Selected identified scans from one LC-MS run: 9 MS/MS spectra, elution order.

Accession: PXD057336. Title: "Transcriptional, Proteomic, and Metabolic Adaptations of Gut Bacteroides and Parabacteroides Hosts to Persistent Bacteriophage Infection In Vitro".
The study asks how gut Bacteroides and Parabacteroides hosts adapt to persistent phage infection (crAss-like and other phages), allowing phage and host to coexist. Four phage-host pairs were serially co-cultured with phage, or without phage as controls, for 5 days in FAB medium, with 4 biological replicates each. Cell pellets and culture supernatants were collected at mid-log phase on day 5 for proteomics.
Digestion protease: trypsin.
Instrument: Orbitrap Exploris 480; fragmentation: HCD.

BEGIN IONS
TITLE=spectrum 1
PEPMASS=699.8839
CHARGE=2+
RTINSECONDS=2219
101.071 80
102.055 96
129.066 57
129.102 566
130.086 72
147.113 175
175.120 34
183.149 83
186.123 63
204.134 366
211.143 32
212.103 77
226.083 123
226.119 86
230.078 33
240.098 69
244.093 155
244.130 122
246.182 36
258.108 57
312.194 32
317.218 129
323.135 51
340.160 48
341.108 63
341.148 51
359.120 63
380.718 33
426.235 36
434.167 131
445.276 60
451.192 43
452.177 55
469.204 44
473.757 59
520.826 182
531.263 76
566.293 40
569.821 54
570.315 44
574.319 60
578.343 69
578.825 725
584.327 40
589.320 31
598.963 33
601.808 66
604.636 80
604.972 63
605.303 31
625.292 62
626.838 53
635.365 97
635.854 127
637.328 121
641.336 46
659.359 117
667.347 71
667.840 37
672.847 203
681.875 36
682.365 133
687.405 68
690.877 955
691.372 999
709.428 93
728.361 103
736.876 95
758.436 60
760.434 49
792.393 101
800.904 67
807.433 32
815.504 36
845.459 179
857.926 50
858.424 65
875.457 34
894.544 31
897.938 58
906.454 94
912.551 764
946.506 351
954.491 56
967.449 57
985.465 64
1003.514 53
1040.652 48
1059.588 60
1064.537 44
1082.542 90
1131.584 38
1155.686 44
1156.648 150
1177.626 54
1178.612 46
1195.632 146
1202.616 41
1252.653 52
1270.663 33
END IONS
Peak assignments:
precursor-NH3(2+) 691.372
precursor-H2O(2+) 690.877
y8 912.551
y1-H2O 129.102
y2 204.134
y9(2+) 520.826
y1 147.113
b2 244.093
b10 1195.632
y3 317.218
b2-H2O 226.083
internal DK 244.130
y11(2+) 635.365
a1 102.055
internal PKLEQI 709.428
b9 1082.542
Imm-Q 101.071
y1-NH3 130.086
y10(2+) 578.343
y6 687.405
b3 359.120
b3-H2O 341.108
y2-H2O 186.123
y4 445.276
y5 574.319
b8 954.491
y10-NH3(2+) 569.821
b10-H2O 1177.626
b11(2+) 626.838
b11 1252.653
y9 1040.652
b10-NH3 1178.612
b9-H2O 1064.537
y10 1155.686
b4-H2O 469.204
y7 815.504
internal ND 230.078
b7-H2O 807.433
b10-H2O(2+) 589.320
y8-H2O 894.544
Best candidate: ENDKPKLEQIGK (confident)
PTMs: none | Matched intensity: 56% | Cleavages seen: 11 of 11 | Order taken from the database: none
Probably mixed in: EQKQELNDPNQQAAAQQDTREQVK, 4+, precursor 699.84. Ions: y2 246.182, b2 258.108, y6 760.434, y7 875.457, b8 985.465, y8 1003.514, y10 1202.616

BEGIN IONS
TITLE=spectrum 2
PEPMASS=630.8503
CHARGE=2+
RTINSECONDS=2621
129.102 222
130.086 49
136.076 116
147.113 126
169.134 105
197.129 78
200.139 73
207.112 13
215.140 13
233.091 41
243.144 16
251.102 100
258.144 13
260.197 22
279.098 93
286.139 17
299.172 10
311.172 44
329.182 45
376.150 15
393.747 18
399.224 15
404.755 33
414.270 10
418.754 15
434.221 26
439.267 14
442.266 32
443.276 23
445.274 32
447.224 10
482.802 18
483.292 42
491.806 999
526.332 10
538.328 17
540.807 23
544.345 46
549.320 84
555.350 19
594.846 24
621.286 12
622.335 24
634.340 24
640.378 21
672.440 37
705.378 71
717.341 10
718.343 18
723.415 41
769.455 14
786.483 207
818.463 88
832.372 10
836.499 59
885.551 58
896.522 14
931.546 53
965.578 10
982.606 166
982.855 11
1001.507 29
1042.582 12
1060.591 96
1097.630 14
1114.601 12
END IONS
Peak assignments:
y9(2+) 491.806
y1-H2O 129.102
y7 786.483
y9 982.606
y1 147.113
Imm-Y 136.076
internal PV-CO 169.134
a2 251.102
b2 279.098
y10(2+) 549.320
internal PV 197.129
y8 885.551
y1-NH3 130.086
y5 544.345
internal PVN 311.172
y9-NH3(2+) 483.292
y6 672.440
y4 445.274
b9 1001.507
precursor-NH3(2+) 622.335
y8(2+) 443.276
y10-NH3(2+) 540.807
y2 260.197
y7(2+) 393.747
internal NK 243.144
b3 376.150
y7-NH3 769.455
y10 1097.630
internal PVNK 439.267
internal NAI 299.172
y9-NH3 965.578
Best candidate: YDPVNKVNAIK (confident)
PTMs: none | Matched intensity: 74% | Cleavages seen: 9 of 10 | Source protein: Small ribosomal subunit protein uS8 (rpsH, A0A139L2R7) | Order taken from the database: N8-A9
Probably mixed in: AKEIIATVSAEK, 2+, precursor 630.36. Ions: b2 200.139, b3 329.182, b4 442.266, b5 555.350, y6 634.340, y7 705.378, y8 818.463, y9 931.546, y10 1060.591

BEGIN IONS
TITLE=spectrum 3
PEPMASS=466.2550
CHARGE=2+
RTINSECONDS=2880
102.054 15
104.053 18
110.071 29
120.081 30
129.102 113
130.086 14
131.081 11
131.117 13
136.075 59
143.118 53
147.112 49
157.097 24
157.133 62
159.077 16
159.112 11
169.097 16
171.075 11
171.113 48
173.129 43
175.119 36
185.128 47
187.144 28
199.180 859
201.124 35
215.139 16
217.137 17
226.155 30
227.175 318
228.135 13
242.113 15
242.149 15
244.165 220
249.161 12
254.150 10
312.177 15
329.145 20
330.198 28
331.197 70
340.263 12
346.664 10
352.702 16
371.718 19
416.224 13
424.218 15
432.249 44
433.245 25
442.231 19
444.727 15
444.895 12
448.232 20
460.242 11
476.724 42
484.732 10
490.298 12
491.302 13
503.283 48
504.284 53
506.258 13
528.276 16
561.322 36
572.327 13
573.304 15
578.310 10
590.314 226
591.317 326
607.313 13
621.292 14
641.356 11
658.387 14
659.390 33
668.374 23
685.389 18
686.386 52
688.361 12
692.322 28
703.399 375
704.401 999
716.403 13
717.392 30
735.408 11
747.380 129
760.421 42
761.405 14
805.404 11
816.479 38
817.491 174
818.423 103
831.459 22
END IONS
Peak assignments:
y6 747.380
y7 818.423
a2 157.133
b2 185.128
y1 175.119
y4 561.322
y3 448.232
Imm-E 102.054
b3 242.149
Best candidate: IAGEIIC[+57.0215]R (probable)
PTMs: carbamidomethylation on C7 | Matched intensity: 8% | Cleavages seen: 6 of 7 | Order taken from the database: I6-C7
Probably mixed in: IIISATSPK, 2+, precursor 465.29. Ions: y1 147.112, b2 227.175, y2 244.165, y3 331.197, y5 503.283, y6 590.314, y7 703.399, y8 816.479

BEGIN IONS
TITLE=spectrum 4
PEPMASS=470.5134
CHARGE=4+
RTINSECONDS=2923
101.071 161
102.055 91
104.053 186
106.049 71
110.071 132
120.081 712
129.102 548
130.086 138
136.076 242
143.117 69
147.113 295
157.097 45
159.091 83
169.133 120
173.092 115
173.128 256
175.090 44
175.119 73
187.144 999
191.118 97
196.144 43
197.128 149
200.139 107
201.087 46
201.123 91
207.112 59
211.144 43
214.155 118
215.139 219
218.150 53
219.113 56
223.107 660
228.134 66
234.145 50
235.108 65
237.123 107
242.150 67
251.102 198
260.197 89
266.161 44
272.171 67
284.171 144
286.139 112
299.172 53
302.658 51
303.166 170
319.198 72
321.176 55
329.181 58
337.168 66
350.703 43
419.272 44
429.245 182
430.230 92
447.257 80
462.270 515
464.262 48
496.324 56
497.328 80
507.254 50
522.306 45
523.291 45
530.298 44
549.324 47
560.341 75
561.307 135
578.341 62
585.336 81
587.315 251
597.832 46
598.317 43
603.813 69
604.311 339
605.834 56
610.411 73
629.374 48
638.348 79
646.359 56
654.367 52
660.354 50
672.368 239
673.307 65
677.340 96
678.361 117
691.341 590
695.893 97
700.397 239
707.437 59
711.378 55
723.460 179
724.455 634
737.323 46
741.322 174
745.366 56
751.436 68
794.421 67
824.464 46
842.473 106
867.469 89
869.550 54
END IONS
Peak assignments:
Imm-F 120.081
y1-H2O 129.102
y1 147.113
Imm-Y 136.076
y4-H2O 429.245
Imm-Q 101.071
y1-NH3 130.086
y2-H2O 200.139
a2 191.118
y4-NH3 430.230
Imm-E 102.055
y2-NH3 201.123
y4 447.257
y5 560.341
y3 319.198
b10(2+) 603.813
b2 219.113
y8 869.550
y2 218.150
b11(2+) 660.354
Best candidate: FANKEEYKPVIIQTAK (confident)
PTMs: none | Matched intensity: 24% | Cleavages seen: 8 of 15 | Order taken from the database: F1-A2, N3-K8, P9-V10

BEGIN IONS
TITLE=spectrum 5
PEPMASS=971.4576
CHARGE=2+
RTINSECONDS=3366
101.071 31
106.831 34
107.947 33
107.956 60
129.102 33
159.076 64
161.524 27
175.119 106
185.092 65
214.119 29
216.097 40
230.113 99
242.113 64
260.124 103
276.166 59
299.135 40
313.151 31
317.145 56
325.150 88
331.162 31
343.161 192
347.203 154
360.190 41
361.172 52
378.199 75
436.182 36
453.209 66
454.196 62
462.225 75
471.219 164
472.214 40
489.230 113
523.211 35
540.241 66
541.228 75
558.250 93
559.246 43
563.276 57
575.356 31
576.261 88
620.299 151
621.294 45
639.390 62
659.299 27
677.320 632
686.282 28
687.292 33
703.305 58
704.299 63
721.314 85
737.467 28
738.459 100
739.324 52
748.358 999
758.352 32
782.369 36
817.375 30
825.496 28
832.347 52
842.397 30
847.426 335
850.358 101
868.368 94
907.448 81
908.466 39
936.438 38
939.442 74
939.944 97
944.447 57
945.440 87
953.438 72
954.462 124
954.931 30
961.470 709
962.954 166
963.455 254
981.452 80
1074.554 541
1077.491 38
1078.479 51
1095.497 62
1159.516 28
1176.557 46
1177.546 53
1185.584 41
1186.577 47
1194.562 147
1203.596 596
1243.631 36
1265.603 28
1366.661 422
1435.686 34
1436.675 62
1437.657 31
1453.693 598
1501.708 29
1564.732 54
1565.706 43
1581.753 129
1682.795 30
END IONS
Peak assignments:
y8 748.358
y10 961.470
y7 677.320
y14 1453.693
y12 1203.596
y11 1074.554
y13 1366.661
y9 847.426
precursor-NH3(2+) iso1 963.455
b4-H2O 343.161
precursor-NH3(2+) 962.954
b5-H2O 471.219
y3 347.203
y6 620.299
b11 1194.562
y15 1581.753
b5 489.230
y1 175.119
b3 260.124
b8-H2O 850.358
internal TQ 230.113
b8 868.368
b6-H2O 558.250
b6 576.261
b7-H2O 721.314
b9 981.452
b2 159.076
b3-H2O 242.113
b10 1095.497
y14-NH3 1436.675
y2 276.166
y5 563.276
y10-NH3 944.447
internal TQS 317.145
y15-NH3 1564.732
b11-NH3 1177.546
b4 361.172
b7 739.324
y12-NH3 1186.577
b11-H2O 1176.557
y12-H2O 1185.584
internal QS 216.097
internal TQS-H2O 299.135
b10-H2O 1077.491
y15-H2O(2+) 782.369
y14-H2O 1435.686
internal TTQ-H2O 313.151
Imm-Q 101.071
internal TTQ 331.162
y16 1682.795
internal NV 214.119
b12 1265.603
Best candidate: TGTTQSYELNVAGGTDATR (confident)
PTMs: none | Matched intensity: 77% | Cleavages seen: 16 of 18 | Order taken from the database: T1-G2, T15-D16

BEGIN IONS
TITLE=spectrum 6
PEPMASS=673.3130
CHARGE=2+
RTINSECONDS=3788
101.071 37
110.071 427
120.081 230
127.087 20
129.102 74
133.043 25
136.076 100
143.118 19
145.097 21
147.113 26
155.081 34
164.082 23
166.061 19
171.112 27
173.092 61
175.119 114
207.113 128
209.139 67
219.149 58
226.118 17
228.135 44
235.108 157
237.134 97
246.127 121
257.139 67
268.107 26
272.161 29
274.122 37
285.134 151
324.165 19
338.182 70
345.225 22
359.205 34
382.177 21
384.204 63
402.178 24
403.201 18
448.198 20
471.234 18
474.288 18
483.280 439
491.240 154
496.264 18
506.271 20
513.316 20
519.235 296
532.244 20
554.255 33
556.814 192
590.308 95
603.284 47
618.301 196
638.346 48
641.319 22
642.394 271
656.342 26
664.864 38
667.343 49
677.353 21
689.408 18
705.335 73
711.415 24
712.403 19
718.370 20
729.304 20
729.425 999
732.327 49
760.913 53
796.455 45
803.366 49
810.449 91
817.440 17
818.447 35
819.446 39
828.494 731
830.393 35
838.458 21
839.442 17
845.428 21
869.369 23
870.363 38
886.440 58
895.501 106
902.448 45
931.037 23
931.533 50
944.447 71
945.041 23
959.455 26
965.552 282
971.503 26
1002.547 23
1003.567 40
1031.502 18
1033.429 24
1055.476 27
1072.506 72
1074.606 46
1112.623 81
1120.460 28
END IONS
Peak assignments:
a2 246.127
y1 175.119
Imm-Y 136.076
y8 1072.506
y7 944.447
y2 338.182
y5 667.343
Imm-Q 101.071
b2 274.122
y4 554.255
y8-NH3 1055.476
a1 133.043
b3 402.178
Best candidate: C[+57.0215]LQNYITDYR (probable)
PTMs: carbamidomethylation on C1 | Matched intensity: 10% | Cleavages seen: 6 of 9 | Order taken from the database: C1-L2, N4-Y5, T7-D8
Probably mixed in: AYFHVSPSIGIR, 2+, precursor 673.86. Ions: b2 235.108, y3 345.225, b3 382.177, b4 519.235, b5 618.301, y6 642.394, b6 705.335, y7 729.425, y8 828.494, y9 965.552, y10 1112.623

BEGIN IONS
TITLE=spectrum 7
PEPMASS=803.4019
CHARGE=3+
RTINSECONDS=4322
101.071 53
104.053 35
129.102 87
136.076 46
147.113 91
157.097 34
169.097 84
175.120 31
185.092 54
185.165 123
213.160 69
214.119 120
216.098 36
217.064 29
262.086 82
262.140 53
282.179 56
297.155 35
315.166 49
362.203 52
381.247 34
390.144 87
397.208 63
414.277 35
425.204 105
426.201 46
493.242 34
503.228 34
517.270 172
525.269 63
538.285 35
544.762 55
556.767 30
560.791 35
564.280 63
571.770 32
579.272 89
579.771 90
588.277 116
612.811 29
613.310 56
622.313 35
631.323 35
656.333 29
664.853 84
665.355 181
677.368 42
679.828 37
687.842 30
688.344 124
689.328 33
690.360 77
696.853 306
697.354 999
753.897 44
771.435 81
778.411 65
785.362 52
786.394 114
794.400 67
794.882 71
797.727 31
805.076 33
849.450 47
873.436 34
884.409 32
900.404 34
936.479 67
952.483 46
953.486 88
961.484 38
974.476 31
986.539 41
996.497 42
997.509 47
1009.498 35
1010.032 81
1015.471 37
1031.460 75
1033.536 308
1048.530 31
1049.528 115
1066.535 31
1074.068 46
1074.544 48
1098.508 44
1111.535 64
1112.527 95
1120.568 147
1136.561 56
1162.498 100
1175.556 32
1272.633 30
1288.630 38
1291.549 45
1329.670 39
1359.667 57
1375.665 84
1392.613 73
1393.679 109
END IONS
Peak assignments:
y10 1033.536
y10(2+) 517.270
y11 1120.568
b10(2+) 588.277
y1 147.113
b10-H2O(2+) iso1 579.771
b10-H2O(2+) 579.272
y18(2+) 953.486
y1-H2O 129.102
b3 390.144
b12 1375.665
b2 262.086
y19(2+) 1010.032
y9 936.479
y7 778.411
y5 564.280
b9(2+) 544.762
Imm-Q 101.071
y3 362.203
internal LNS 315.166
y8 849.450
y20(2+) 1074.068
y6 677.368
b11 1288.630
b12-NH3(2+) 679.828
Imm-M 104.053
internal LNS-H2O 297.155
y11(2+) 560.791
b4 503.228
y4 493.242
b10 1175.556
b8 974.476
precursor-NH3(3+) 797.727
Best candidate: M[+15.9949]NQLSDRLNSLSPSATLAMSQK (confident)
PTMs: oxidation on M1 | Matched intensity: 32% | Cleavages seen: 16 of 21 | Order taken from the database: M1-N2, S5-L8, S20-Q21

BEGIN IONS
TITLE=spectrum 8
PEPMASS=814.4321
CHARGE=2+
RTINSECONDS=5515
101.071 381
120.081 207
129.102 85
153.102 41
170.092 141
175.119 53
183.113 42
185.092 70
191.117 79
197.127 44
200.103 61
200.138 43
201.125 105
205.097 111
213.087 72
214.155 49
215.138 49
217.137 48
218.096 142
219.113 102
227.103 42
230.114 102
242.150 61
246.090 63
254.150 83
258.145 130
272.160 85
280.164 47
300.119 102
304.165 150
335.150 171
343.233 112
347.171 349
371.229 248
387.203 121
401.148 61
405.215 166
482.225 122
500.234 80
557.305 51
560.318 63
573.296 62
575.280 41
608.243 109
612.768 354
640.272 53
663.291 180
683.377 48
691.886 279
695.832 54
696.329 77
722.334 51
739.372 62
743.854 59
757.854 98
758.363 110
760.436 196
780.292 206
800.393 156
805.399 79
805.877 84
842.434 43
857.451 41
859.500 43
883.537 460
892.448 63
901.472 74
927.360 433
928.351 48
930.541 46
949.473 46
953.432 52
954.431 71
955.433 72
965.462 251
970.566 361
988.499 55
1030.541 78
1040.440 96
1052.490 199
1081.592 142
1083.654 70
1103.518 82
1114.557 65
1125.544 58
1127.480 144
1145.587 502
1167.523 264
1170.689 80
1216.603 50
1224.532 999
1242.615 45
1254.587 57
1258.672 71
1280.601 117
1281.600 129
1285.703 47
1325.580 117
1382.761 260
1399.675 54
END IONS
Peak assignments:
y8 883.537
y9 970.566
y13(2+) 691.886
y13 1382.761
a2 218.096
y11 1170.689
y10 1083.654
b2 246.090
y5 560.318
y1 175.119
b6-H2O 640.272
y13-NH3(2+) 683.377
y12 1285.703
Best candidate: NMPDSLSPLLTAVNR (probable)
PTMs: none | Matched intensity: 16% | Cleavages seen: 8 of 14 | Order taken from the database: N1-M2, P8-L10, T11-N14
Probably mixed in: FGVTPSIFGDASDC[+57.0215]R, 2+, precursor 814.87. Ions: b2 205.097, b3 304.165, y2 335.150, b4 405.215, y5 608.243, y7 780.292, y8 927.360, y9 1040.440, y10 1127.480, y11 1224.532, y12 1325.580

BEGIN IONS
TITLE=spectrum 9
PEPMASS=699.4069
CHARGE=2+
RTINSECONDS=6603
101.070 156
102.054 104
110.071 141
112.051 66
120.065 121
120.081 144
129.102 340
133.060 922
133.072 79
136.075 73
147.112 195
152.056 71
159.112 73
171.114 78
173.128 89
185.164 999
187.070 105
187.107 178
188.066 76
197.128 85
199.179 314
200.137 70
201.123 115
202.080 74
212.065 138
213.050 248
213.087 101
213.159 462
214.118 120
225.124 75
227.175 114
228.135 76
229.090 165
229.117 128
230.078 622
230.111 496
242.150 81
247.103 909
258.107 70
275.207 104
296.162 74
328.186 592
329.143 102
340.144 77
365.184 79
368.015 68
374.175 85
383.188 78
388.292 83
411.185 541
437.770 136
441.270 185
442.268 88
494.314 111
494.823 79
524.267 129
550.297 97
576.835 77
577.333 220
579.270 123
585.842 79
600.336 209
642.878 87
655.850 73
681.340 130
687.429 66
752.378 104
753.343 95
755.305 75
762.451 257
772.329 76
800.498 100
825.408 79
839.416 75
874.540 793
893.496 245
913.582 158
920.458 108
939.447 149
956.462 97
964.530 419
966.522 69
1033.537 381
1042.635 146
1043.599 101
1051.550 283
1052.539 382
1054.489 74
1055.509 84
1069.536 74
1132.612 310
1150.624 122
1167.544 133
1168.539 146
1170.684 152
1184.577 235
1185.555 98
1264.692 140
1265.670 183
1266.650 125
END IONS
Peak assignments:
y7 874.540
b4 411.185
y1-H2O 129.102
y1 147.112
Imm-Q 101.070
Imm-F 120.081
y7(2+) 437.770
b5 524.267
y8(2+) 494.314
y2 275.207
Imm-E 102.054
a2 197.128
y3 388.292
b2 225.124
b3 296.162
Best candidate: [-17.0265]-QIADLPFELLKK (probable)
PTMs: cyclisation to pyroglutamate on the N-terminus | Matched intensity: 17% | Cleavages seen: 7 of 11 | Source protein: Carbamoyl-phosphate synthase (Glutamine-hydrolyzing) large subunit (carB, A0AAQ0LPE1) | Order taken from the database: Q1-I2, P6-L9
Probably mixed in: VLDLIAHMASVNN, 2+, precursor 698.87. Ions: y1 133.060, b2 213.159, y2 247.103, b3 328.186, b4 441.270, b7 762.451, y9 956.462, b9 964.530, b10 1051.550, y10 1069.536, b11 1150.624, y11 1184.577